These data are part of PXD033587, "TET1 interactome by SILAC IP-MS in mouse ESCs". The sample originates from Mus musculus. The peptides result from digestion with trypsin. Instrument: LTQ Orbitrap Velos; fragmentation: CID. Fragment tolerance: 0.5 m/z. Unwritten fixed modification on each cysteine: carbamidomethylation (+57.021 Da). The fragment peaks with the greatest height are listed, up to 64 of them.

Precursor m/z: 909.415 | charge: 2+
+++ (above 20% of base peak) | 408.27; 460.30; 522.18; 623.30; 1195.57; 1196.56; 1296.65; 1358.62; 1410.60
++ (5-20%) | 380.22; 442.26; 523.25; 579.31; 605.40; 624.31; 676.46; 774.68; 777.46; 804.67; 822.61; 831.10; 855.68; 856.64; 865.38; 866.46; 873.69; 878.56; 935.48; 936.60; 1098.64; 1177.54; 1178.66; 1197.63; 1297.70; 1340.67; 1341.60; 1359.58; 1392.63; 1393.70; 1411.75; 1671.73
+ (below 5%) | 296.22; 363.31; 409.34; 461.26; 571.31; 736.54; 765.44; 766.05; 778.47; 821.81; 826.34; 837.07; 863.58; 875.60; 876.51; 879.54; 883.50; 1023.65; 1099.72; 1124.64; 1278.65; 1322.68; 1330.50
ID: [Formyl]-ELHNTPYGTTSEPSEK
Match confidence: 85%
Other contenders: none
Modifications: formylation on the N-terminus | Monoisotopic mass: 1816.8115 Da | Share of listed intensity explained: 84% | Bond coverage: 13 of 15 | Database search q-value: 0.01 | Protein: BTB/POZ domain-containing protein KCTD5 (Kctd5, Q8VC57) | Position in protein: 208-223 | Stretches of unproven order: S11-E12, S14-E15
Peak assignments: 363.31 -> y3 | 380.22 -> a3 | 408.27 -> b3 | 409.34 -> b3 isotope | 442.26 -> y4-H2O | 460.30 -> y4 | 461.26 -> y4 isotope | 522.18 -> b4 | 523.25 -> b4 isotope | 571.31 -> y5-H2O | 605.40 -> b5-H2O | 623.30 -> b5 | 624.31 -> b5 isotope | 676.46 -> y6 | 765.44 -> y14-H2O^2 | 774.68 -> y14^2 | 777.46 -> y7 | 778.47 -> y7 isotope | 831.10 -> y15^2 | 865.38 -> b7-H2O | 878.56 -> y8 | 879.54 -> y8 isotope | 883.50 -> b7 | 935.48 -> y9 | 936.60 -> y9 isotope | 1023.65 -> b9-H2O | 1098.64 -> y10 | 1099.72 -> y10 isotope | 1124.64 -> b10-H2O | 1177.54 -> y11-H2O | 1195.57 -> y11 | 1196.56 -> y11 isotope | 1278.65 -> y12-H2O | 1296.65 -> y12 | 1297.70 -> y12 isotope | 1340.67 -> b12-H2O | 1358.62 -> b12 | 1359.58 -> b12 isotope | 1392.63 -> y13-H2O | 1393.70 -> y13-NH3 | 1410.60 -> y13 | 1411.75 -> y13 isotope | 1671.73 -> b15